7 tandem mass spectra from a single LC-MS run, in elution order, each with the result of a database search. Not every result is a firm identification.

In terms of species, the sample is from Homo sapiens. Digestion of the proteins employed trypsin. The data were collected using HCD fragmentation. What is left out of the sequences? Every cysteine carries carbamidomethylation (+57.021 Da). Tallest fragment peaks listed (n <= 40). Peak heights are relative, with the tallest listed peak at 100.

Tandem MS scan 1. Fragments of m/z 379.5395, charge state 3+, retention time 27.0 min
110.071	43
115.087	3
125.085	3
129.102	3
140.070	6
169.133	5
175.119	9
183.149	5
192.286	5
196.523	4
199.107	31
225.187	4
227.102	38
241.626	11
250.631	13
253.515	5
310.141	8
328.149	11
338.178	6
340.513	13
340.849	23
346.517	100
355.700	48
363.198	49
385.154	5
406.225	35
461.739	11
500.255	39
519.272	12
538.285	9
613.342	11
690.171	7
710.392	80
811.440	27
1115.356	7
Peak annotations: 175.119 -> y1 | 363.198 -> y3 | 500.255 -> y4 | 250.631 -> y4(2+) | 613.342 -> y5 | 710.392 -> y6 | 355.700 -> y6(2+) | 811.440 -> y7 | 406.225 -> y7(2+) | 519.272 -> y9(2+) | 346.517 -> y9(3+) | 241.626 -> y4-H2O(2+) | 461.739 -> y8-H2O(2+) | 169.133 -> a2 | 199.107 -> internal TP | 227.102 -> internal PQ[+0.9840] | 310.141 -> internal PQ[+0.9840]T-H2O | 328.149 -> internal PQ[+0.9840]T | 538.285 -> internal PQ[+0.9840]TPL | 110.071 -> imm H
Match: VPQ[+0.9840]TPLHTSR
Confidence: 99%
Theoretical neutral mass: 1135.5986 Da
Species: Homo sapiens
Neutral mass: 1135.597 Da

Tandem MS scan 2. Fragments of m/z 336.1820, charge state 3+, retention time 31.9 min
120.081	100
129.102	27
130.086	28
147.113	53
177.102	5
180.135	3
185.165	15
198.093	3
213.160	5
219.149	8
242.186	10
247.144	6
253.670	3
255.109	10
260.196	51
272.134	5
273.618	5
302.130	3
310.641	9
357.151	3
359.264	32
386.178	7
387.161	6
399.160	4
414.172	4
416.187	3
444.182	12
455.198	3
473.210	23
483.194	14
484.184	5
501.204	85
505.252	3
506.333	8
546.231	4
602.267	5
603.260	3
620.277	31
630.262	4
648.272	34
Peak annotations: 147.113 -> y1 | 260.196 -> y2 | 359.264 -> y3 | 180.135 -> y3(2+) | 506.333 -> y4 | 253.670 -> y4(2+) | 272.134 -> b2 | 387.161 -> b3 | 444.182 -> b4 | 501.204 -> b5 | 648.272 -> b6 | 129.102 -> y1-H2O | 130.086 -> y1-NH3 | 242.186 -> y2-H2O | 255.109 -> b2-NH3 | 483.194 -> b5-H2O | 630.262 -> b6-H2O | 416.187 -> a4 | 473.210 -> a5 | 620.277 -> a6 | 185.165 -> internal VL-CO | 213.160 -> internal VL | 219.149 -> internal FV-CO | 247.144 -> internal FV | 386.178 -> internal RDGG | 120.081 -> imm F
Match: DRDGGFVLK
Confidence: 99%
Theoretical neutral mass: 1005.5243 Da
Species: Homo sapiens
Neutral mass: 1005.524 Da

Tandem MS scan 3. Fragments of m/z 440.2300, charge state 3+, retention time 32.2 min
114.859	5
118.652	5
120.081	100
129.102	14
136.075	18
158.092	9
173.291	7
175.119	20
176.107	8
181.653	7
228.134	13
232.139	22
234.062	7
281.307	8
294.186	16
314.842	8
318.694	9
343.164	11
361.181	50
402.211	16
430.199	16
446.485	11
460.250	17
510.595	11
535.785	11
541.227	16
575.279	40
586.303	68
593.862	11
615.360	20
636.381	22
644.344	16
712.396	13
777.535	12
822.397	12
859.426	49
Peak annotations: 175.119 -> y1 | 232.139 -> y2 | 361.181 -> y3 | 460.250 -> y4 | 575.279 -> y5 | 535.785 -> y9(2+) | 586.303 -> y10(2+) | 615.360 -> b5 | 859.426 -> b7 | 158.092 -> y1-NH3 | 120.081 -> imm F
Match: FTRPLQ[+0.9840]DVEGR
Confidence: 99%
Theoretical neutral mass: 1317.6677 Da
Species: Homo sapiens
Neutral mass: 1317.668 Da

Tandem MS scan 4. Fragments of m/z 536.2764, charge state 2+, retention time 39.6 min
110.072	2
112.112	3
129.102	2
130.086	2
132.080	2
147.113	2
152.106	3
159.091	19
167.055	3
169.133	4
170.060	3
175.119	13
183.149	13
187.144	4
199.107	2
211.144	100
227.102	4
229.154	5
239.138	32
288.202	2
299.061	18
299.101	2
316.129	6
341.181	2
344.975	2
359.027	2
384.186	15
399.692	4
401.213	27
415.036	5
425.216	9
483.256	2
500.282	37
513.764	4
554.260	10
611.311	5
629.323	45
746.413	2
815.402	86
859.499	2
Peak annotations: 175.119 -> y1 | 401.213 -> y3 | 500.282 -> y4 | 629.323 -> y5 | 815.402 -> y6 | 384.186 -> y3-NH3 | 483.256 -> y4-NH3 | 611.311 -> y5-H2O | 399.692 -> y6-NH3(2+) | 239.138 -> b2-H2O | 425.216 -> b3-H2O | 554.260 -> b4-H2O | 229.154 -> a2 | 199.107 -> internal PE-CO | 227.102 -> internal PE | 316.129 -> internal WE | 159.091 -> imm W
Match: [+42.0106]-TIWEVPER
Confidence: 99%
Theoretical neutral mass: 1070.5397 Da
Species: Homo sapiens
Neutral mass: 1070.538 Da

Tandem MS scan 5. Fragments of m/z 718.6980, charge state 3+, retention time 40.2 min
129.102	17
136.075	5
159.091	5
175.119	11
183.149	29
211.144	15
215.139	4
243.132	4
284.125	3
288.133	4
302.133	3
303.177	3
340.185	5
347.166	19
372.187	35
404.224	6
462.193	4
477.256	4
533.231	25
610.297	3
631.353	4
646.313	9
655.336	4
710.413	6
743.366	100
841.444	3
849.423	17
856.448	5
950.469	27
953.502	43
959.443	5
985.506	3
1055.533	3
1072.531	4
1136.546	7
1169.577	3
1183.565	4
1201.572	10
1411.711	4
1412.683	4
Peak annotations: 175.119 -> y1 | 347.166 -> y3 | 462.193 -> y4 | 533.231 -> y5 | 646.313 -> y6 | 743.366 -> y7 | 372.187 -> y7(2+) | 856.448 -> y8 | 953.502 -> y9 | 477.256 -> y9(2+) | 1169.577 -> y11 | 243.132 -> b2 | 710.413 -> b6 | 841.444 -> b7 | 985.506 -> b9 | 1072.531 -> b10 | 1201.572 -> b11 | 1411.711 -> b13 | 1183.565 -> b11-H2O | 215.139 -> a2 | 183.149 -> internal PI-CO | 211.144 -> internal PI | 340.185 -> internal PIE
Match: LEKPIEMGSSEPLPIADGDR
Confidence: 99%
Theoretical neutral mass: 2153.0674 Da
Species: Homo sapiens
Neutral mass: 2153.072 Da

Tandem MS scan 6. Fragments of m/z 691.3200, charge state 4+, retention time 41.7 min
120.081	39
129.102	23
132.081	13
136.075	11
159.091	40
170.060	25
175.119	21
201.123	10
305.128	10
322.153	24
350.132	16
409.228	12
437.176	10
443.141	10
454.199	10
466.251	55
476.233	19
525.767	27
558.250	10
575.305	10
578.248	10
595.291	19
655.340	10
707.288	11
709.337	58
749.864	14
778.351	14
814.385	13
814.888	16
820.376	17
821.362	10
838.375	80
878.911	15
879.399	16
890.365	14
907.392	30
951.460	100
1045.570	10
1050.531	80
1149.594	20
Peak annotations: 175.119 -> y1 | 409.228 -> y3 | 466.251 -> y4 | 595.291 -> y5 | 709.337 -> y6 | 838.375 -> y7 | 951.460 -> y8 | 476.233 -> y8(2+) | 1050.531 -> y9 | 525.767 -> y9(2+) | 1149.594 -> y10 | 575.305 -> y10(2+) | 749.864 -> y13(2+) | 814.385 -> y14(2+) | 878.911 -> y15(2+) | 778.351 -> b6 | 907.392 -> b7 | 454.199 -> b7(2+) | 820.376 -> y7-H2O | 890.365 -> b7-NH3 | 322.153 -> a2 | 879.399 -> a7 | 350.132 -> internal SDF | 120.081 -> imm F | 136.075 -> imm Y | 159.091 -> imm W | 814.888 -> y14(2+) iso1
Match: WYKDGQEVEESDFVVLENEGPHR
Confidence: 99%
Theoretical neutral mass: 2761.2620 Da
Species: Homo sapiens
Neutral mass: 2761.251 Da

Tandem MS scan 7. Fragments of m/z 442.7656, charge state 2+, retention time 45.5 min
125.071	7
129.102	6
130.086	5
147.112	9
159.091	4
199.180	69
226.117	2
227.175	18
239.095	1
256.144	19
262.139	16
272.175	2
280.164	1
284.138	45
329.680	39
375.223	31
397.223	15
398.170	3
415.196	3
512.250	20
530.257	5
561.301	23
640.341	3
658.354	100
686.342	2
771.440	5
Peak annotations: 147.112 -> y1 | 262.139 -> y2 | 375.223 -> y3 | 561.301 -> y4 | 658.354 -> y5 | 329.680 -> y5(2+) | 771.440 -> y6 | 227.175 -> b2 | 129.102 -> y1-H2O | 130.086 -> y1-NH3 | 640.341 -> y5-H2O | 199.180 -> a2 | 256.144 -> internal PW-CO | 284.138 -> internal PW | 397.223 -> internal LPW | 415.196 -> internal WLD | 512.250 -> internal PWLD | 159.091 -> imm W
Match: ILPWLDK
Confidence: 65%
Also possible: LLPWLDK [30%]
The I/L forms fit the peaks equally well.
Neutral mass: 883.517 Da